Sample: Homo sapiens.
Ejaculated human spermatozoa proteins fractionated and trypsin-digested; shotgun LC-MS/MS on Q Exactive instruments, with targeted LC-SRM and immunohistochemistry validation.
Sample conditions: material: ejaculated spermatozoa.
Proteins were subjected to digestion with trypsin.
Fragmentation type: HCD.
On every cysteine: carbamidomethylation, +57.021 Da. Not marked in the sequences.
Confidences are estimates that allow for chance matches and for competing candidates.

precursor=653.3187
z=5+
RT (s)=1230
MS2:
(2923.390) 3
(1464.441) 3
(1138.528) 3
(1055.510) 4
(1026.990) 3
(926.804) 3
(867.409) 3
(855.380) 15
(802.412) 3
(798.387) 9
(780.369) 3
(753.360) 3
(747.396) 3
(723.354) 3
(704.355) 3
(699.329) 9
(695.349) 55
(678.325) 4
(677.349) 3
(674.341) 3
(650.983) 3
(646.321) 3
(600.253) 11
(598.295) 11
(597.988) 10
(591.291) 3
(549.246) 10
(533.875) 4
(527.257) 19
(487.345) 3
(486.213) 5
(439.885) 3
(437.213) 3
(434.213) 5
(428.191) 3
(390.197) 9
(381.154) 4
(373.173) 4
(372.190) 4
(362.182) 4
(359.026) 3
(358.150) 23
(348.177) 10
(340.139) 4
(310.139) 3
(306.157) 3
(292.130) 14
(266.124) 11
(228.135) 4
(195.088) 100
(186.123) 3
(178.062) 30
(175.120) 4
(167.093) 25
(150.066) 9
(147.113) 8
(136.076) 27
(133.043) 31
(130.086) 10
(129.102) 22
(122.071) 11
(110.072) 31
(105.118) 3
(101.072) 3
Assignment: GHYQNVVEVREEHSSKVQTSLCPAHQDK [good, 90%]
Monoisotopic mass: 3261.5585 Da; Source protein: Semenogelin-1 (SEMG1, P04279); Measured neutral mass: 3261.557 Da; Stretches of unproven order: G1-H2, E8-T19, S20-L21, Q26-D27
Interpreted peaks:
imm. Q: 101.072
imm. H: 110.072
y1-H2O: 129.102
y1-NH3: 130.086
imm. C(cam): 133.043
imm. Y: 136.076
y1: 147.113
a2: 167.093
b2: 195.088
int. VQ: 228.135
int. HQ: 266.124
int. YQ: 292.130
int. PAH: 306.157
b3-H2O: 340.139
y6++: 348.177
b3: 358.150
y3-H2O: 372.190
y3-NH3: 373.173
int. HQD: 381.154
y3: 390.197
y7++: 428.191
int. PAHQ: 434.213
b4: 486.213
y4: 527.257
int. PAHQD: 549.246
y5: 598.295
b5: 600.253
y6-NH3: 678.325
y6: 695.349
b6: 699.329
b7-H2O: 780.369
b7: 798.387
y7: 855.380
b15-H2O++: 867.409
y9: 1055.510
y10-H2O: 1138.528